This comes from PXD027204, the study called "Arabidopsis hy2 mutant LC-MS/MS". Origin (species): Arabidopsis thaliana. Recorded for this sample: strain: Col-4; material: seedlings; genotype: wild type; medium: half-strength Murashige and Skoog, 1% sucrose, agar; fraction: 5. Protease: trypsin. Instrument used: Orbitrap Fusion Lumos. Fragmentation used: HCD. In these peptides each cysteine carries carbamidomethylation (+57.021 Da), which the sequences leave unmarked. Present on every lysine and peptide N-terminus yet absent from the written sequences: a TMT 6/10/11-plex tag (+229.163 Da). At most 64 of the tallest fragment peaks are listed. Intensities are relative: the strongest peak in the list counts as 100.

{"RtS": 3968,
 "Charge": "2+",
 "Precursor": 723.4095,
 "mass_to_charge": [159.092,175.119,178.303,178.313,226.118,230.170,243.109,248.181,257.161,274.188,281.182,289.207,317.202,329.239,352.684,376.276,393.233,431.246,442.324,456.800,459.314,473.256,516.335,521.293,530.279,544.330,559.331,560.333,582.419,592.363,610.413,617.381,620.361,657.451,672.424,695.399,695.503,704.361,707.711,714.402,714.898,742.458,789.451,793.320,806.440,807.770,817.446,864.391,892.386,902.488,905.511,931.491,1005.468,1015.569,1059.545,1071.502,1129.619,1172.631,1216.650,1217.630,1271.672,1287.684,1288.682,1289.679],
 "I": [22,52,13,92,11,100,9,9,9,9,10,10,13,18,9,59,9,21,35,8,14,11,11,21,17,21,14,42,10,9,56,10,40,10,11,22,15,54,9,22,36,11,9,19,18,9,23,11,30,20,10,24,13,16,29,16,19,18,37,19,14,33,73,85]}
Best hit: SNLCINQLVR
Confidence in the match: 99%
PTMs: only the fixed ones; Formula: C58[13C]4H109N18[15N]O18S; Theoretical neutral mass: 1444.8023 Da; Mass error: +1.5 ppm; Intensity explained: 34%; Bonds covered: 9 of 9; Termini: one end was not made by the enzyme; Order taken from the database: none
What each peak is: 175.119 y1, 274.188 y2, 742.458 y6, 902.488 y7, 1015.569 y8, 1129.619 y9, 317.202 b1, 431.246 b2, 544.330 b3, 704.361 b4, 817.446 b5, 931.491 b6, 1059.545 b7, 1172.631 b8, 257.161 y2-NH3, 289.207 a1, 516.335 a3, 789.451 a5, 714.402 precursor-H2O 2+, 714.898 precursor-NH3 2+, 230.170 whole tag